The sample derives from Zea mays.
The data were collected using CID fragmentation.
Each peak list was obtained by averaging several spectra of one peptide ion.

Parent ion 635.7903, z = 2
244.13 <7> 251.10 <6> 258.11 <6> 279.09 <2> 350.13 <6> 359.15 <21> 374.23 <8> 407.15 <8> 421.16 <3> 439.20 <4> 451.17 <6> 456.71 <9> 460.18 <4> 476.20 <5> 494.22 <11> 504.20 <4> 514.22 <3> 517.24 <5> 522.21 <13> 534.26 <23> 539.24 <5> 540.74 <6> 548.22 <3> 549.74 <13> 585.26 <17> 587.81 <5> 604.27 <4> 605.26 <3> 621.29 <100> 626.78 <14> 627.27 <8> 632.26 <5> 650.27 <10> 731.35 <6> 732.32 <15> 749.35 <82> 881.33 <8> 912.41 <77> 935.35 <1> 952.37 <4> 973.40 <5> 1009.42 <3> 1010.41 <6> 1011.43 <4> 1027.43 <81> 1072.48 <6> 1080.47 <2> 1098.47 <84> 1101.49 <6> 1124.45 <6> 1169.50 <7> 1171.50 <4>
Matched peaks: {"374.23": "y3 +NLK", "534.26": "y4 +C[Carbamidomethyl]", "621.29": "y5 +S", "749.35": "y6 +Q", "912.41": "y7 +Y", "456.71": "y7++", "1027.43": "y8 +D", "514.22": "y8++", "1098.47": "y9 +A", "549.74": "y9++", "1169.50": "y10 +A", "585.26": "y10++", "244.13": "b3 +TAA", "359.15": "b4 +D", "522.21": "b5 +Y", "650.27": "b6 +Q", "1124.45": "b10", "604.27": "y5-NH3", "731.35": "y6-H2O", "732.32": "y6-NH3", "1009.42": "y8-H2O", "1010.41": "y8-NH3", "1080.47": "y9-H2O", "540.74": "y9-H2O++", "504.20": "b5-H2O", "632.26": "b6-H2O", "494.22": "a5", "626.78": "prec-H2O++", "627.27": "prec-NH3++", "251.10": "internal DY-CO", "258.11": "internal AAD", "279.09": "internal DY", "350.13": "internal ADY", "407.15": "internal DYQ", "421.16": "internal AADY", "1011.43": "y8-NH3 iso1"}
Peptide: TAADYQSC[Carbamidomethyl]NLK
Chance of being right: 0.99
PTMs: carbamidomethylation on C8 | Share of listed intensity explained: 90% | Bonds covered: 9 of 10 | Order not shown by the fragments: N9-L10